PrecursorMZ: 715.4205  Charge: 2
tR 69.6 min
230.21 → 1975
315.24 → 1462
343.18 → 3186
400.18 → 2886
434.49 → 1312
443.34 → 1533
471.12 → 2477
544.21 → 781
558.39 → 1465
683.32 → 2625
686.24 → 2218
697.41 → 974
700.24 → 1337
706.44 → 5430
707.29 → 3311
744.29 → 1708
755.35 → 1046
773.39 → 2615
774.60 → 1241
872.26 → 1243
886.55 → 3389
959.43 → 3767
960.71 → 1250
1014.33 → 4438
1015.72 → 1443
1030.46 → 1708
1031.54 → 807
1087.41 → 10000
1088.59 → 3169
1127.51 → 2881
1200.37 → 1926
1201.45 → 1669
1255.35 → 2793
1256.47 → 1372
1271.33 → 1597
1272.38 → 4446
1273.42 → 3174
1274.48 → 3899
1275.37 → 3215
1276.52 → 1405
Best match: (+229.16)-LGASQSLQLQR
Conf.: 0.99
Molecular formula: C58[13C]4H109N18[15N]O19
Mass error: +0.9 ppm
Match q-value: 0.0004
Protein match: Protein TANC1 (Tanc1, Q0VGY8)
Observed mass: 1428.826 Da
Peak assignments: 315.24 is a1 | 343.18 is b1 | 400.18 is b2 | 471.12 is b3 | 544.21 is y4 | 558.39 is b4 | 686.24 is b5 | 706.44 is p-18(2+) | 744.29 is y6 | 755.35 is b6-18 | 773.39 is b6 | 872.26 is y7 | 886.55 is b7 | 959.43 is y8 | 1014.33 is b8 | 1030.46 is y9 | 1031.54 is y9 isotope | 1087.41 is y10 | 1088.59 is y10 isotope | 1127.51 is b9

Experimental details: The study covers Homo sapiens and Mus musculus. Urea lysis, reduction/alkylation, methanol-chloroform precipitation, LysC/trypsin digestion, TMT10-plex labelling, basic-pH reversed-phase fractionation (12 fractions), nanoLC C18 with SPS-MS3 on an Orbitrap Fusion. Recorded for this sample: material: hippocampus; tmt channels: Ubqln2 knockout and wild type littermates mixed; method: TMT10-plex SPS-MS3, Orbitrap Fusion; fraction: 10. Digestion of the proteins employed trypsin. The method of fragmentation was CID. Expect fragment mass errors of up to 0.5 m/z.